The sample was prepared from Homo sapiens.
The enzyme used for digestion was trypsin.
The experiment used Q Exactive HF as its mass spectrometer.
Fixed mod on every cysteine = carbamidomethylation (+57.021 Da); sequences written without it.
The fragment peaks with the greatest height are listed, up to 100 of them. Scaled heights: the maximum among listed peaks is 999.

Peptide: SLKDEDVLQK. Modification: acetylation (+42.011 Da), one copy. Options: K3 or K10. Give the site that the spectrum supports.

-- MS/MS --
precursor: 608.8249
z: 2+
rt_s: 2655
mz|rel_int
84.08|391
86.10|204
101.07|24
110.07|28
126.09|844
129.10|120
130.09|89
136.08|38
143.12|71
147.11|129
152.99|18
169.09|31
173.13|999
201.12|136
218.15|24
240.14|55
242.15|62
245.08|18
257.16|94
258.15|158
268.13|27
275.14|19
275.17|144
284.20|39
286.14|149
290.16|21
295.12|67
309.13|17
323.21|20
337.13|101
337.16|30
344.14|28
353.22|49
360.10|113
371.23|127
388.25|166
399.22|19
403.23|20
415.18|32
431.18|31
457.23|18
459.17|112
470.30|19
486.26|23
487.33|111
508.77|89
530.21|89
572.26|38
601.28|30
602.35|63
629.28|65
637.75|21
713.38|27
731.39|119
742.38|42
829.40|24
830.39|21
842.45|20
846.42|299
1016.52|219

y2 at 275.17, y3 at 388.25 and y7 at 846.42 will fit K3 but will not fit K10. K3 carries the modification: SLK(+42.01)DEDVLQK.

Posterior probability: 0.99
Assigned peaks: Imm-K-NH3 (84.08); Imm-L/I (86.10); Imm-Q (101.07); Imm-K(ac)-NH3 (126.09); y1-H2O (129.10); y1-NH3 (130.09); Imm-K(ac) (143.12); y1 (147.11); a2 (173.13); b2 (201.12); LQ internal (242.15); DE internal (245.08); y2-H2O (257.16); y2-NH3 (258.15); y2 (275.17); LK(+42.01) internal (284.20); K(+42.01)D internal (286.14); EDV internal (344.14); b3-H2O (353.22); DED internal (360.10); b3 (371.23); y3 (388.25); LK(+42.01)D internal (399.22); K(+42.01)DE internal (415.18); EDVL internal (457.23); DEDV internal (459.17); y4-NH3 (470.30); b4 (486.26); y4 (487.33); y8++ (508.77); y5 (602.35); y6-H2O (713.38); y6 (731.39); b7 (829.40); y7 (846.42); y8 (1016.52)